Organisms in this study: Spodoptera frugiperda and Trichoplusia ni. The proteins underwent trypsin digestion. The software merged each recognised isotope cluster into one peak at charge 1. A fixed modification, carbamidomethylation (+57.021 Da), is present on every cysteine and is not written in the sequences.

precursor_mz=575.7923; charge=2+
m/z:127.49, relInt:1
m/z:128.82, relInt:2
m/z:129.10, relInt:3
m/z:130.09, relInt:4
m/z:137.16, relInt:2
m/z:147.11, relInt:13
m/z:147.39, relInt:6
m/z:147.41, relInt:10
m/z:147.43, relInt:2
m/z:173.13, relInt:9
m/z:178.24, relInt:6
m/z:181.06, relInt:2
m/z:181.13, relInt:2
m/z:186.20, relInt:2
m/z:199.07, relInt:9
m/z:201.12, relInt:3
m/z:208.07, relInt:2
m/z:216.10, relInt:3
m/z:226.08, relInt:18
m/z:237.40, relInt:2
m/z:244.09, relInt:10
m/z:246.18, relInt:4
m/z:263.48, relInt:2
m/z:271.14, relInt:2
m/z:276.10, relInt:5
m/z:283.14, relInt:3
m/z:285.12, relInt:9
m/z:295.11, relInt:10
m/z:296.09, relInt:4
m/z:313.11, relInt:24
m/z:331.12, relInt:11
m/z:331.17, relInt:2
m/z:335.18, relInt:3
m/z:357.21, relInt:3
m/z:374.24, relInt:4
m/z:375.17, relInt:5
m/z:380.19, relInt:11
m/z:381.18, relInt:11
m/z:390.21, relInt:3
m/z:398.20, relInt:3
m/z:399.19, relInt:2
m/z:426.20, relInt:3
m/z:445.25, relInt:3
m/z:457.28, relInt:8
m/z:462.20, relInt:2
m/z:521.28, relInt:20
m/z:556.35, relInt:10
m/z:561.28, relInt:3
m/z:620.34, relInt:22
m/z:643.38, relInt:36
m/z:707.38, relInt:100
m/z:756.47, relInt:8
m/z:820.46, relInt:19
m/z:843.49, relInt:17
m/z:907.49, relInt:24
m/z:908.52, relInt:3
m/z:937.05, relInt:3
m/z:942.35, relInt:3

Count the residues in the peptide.
Its length is 10 residues.

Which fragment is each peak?
147.11 y1
246.18 y2
374.24 y3
521.28 y4
620.34 y5
707.38 y6
820.46 y7
907.49 y8
244.09 b2
331.12 b3
129.10 y1-H2O
130.09 y1-NH3
357.21 y3-NH3
457.28 y4-CH4SO
556.35 y5-CH4SO
643.38 y6-CH4SO
756.47 y7-CH4SO
843.49 y8-CH4SO
445.25 y8-H2O++
226.08 b2-H2O
313.11 b3-H2O
426.20 b4-H2O
216.10 a2
173.13 int SL-CO
201.12 int SL
276.10 int M[Oxidation]Q
375.17 int VM[Oxidation]Q
462.20 int SVM[Oxidation]Q

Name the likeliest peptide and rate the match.
ENSLSVM[Oxidation]QVK, probability 99%

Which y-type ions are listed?
y1, y2, y3, y4, y5, y6, y7 and y8.

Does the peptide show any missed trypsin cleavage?
No.

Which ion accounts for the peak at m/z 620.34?
The peak at m/z 620.34 belongs to y5, i.e. the last 5 residues (VMQVK), charge 1+.

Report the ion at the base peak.
The ion y6 accounts for m/z 707.38: the last 6 residues (SVMQVK), charge 1+.